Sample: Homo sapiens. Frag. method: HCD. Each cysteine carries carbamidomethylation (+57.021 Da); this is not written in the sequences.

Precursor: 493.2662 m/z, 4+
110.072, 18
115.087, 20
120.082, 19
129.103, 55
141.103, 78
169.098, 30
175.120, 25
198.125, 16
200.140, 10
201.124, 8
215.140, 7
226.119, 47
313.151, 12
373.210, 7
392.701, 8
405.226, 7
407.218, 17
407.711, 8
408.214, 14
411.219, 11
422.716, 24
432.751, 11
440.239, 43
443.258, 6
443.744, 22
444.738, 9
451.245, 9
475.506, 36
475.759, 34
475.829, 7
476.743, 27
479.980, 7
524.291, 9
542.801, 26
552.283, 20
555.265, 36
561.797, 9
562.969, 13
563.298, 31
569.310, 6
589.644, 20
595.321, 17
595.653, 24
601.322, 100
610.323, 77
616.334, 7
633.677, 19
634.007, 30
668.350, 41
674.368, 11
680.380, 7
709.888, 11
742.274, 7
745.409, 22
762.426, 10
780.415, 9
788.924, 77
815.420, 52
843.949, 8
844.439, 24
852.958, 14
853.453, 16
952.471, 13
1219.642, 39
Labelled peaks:
175.120  y1 +R
440.239  y3 +QH
555.265  y4 +D
668.350  y5 +I
815.420  y6 +F
408.214  y6 2+
952.471  y7 +H
476.743  y7 2+
561.797  y9 2+ +GL
1219.642  y10 +P
610.323  y10 2+
407.218  y10 3+
674.368  y11 2+ +K
709.888  y12 2+ +A
745.409  y13 2+ +A
788.924  y14 2+ +S
852.958  y15 2+ +Q
601.322  y16 3+ +P
451.245  y16 4+
633.677  y17 3+ +P
475.506  y17 4+
169.098  b2 +AP
552.283  b6
780.415  y14-NH3 2+
843.949  y15-H2O 2+
844.439  y15-NH3 2+
444.738  b10-NH3 2+
569.310  b12-H2O 2+
141.103  a2
198.125  internal PQ-CO
200.140  internal AK
226.119  internal PQ
313.151  internal PQS
405.226  internal PGLH
110.072  immonium H
120.082  immonium F
475.759  y17 4+ 13C
634.007  y17 3+ 13C
853.453  y15 2+ 13C
What it could be:
1. APPQSAAKPGLHFIDQHR (prob. 99%)
Elemental formula: C88H136N28O24
Calculated mass: 1969.0282 Da
Backbone bonds with an ion: 15 of 17
From protein: Apoptosis-associated speck-like protein containing a CARD (PYCARD, Q9ULZ3)
Neutral mass: 1969.036 Da
Order not shown by the fragments: G10-L11, Q16-H17